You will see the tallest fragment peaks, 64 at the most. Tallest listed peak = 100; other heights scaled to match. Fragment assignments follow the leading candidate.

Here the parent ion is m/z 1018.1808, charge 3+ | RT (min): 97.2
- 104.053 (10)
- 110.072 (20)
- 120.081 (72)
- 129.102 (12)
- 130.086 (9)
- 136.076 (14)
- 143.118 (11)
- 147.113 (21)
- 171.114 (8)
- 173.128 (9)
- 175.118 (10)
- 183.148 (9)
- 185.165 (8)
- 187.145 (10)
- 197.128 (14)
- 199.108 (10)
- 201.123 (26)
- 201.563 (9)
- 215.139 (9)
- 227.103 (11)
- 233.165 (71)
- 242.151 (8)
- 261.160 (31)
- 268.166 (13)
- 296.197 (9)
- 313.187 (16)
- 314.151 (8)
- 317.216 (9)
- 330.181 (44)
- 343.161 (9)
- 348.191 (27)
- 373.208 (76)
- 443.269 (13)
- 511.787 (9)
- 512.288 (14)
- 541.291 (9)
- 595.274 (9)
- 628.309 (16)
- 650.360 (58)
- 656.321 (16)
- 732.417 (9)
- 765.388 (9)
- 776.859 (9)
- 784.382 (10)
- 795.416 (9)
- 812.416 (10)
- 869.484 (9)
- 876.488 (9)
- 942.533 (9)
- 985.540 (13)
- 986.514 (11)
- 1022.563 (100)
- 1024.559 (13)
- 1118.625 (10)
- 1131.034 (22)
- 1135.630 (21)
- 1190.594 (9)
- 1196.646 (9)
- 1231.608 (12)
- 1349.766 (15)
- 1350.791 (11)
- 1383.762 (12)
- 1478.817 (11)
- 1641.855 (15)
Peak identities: y9 (1022.563), y3 (373.208), Imm-F (120.081), a2 (233.165), int(PIRPAD) (650.360), b3-18 (330.181), b2 (261.160), b3 (348.191), int(IS) (201.123), y1 (147.113), y10 (1135.630), y6 (656.321), y12 (1349.766), y14 (1641.855), Imm-Y (136.076), int(TL-18) (197.128), b4-18 (443.269), y1-18 (129.102), int(PE) (227.103), y17^2 (986.514), y13 (1478.817), int(TL-28) (187.145), y10-17 (1118.625), y7 (812.416), int(PE-28) (199.108), Imm-M (104.053), y1-17 (130.086), int(TL) (215.139), y9^2 (511.787), b21-17^2 (1190.594), y15-17^2 (869.484), int(IS-28) (173.128)
Best candidate: FISLMSLSSDGC[Carbamidomethyl]IYETLIPIRPADPEK 0.90
Molecular formula: C136H218N32O43S2
Calculated monoisotopic mass: 3051.5297 Da
Explained intensity: 69%
Bonds covered: 12 of 26
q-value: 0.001
Protein's organism: Homo sapiens

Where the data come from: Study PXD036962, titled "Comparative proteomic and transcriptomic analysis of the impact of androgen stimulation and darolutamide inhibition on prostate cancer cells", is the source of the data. The sample under study is from Homo sapiens. Sample conditions: strain: VCaP; material: prostate cancer cell line. Proteins were subjected to digestion with trypsin. Fragmentation by HCD; spectra measured on Q Exactive Plus.